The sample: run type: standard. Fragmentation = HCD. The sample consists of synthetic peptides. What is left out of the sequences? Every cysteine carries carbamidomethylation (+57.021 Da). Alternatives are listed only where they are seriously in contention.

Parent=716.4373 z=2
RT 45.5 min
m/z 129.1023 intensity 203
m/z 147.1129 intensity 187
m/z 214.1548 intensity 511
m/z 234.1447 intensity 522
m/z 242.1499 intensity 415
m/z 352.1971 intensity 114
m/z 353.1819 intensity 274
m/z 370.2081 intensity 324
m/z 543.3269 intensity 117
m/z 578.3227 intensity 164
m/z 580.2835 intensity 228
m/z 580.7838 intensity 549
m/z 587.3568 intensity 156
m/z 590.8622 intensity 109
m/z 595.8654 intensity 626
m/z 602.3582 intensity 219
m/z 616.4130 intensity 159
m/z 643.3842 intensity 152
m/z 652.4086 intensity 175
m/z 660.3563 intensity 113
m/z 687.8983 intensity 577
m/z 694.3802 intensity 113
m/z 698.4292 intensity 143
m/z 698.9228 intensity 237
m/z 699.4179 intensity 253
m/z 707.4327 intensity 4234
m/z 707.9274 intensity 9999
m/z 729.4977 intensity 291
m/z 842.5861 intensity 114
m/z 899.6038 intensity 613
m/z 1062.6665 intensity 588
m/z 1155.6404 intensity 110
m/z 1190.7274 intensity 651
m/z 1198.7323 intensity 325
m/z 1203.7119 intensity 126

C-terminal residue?
Lysine, symbol K.

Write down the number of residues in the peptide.
12 residues long.

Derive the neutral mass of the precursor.
1430.860 Da, from (m/z − 1.00728) × 2.

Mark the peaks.
y1 +K 147.1129; y2 +S 234.1447; y5 +RLL 616.4130; y6 +I 729.4977; y7 +I 842.5861; y8 +G 899.6038; y9 +Y 1062.6665; y10 +Q 1190.7274; y10^2+ 595.8654; y11^2+ +I 652.4086; b2 +QI 242.1499; b3 +Q 370.2081; b9^2+ 543.3269; b10 +L 1198.7323; b11^2+ +S 643.3842; y1-18 129.1023; y10-17^2+ 587.3568; b3-18 352.1971; b3-17 353.1819; b10-18^2+ 590.8622; a2 214.1548; prec-18^2+ 707.4327; prec-17^2+ 707.9274

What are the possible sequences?
QIQYGIIRLLSK 0.99

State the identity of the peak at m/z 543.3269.
Identity of m/z 543.3269: b9^2+ - the first 9 residues (QIQYGIIRL), charge 2+.

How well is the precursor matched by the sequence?
That is an error of -0.6 ppm, since the calculated m/z is 716.4377.

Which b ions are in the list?
b2, b3, b9, b10 and b11.

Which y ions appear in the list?
y1, y2, y5, y6, y7, y8, y9, y10 and y11.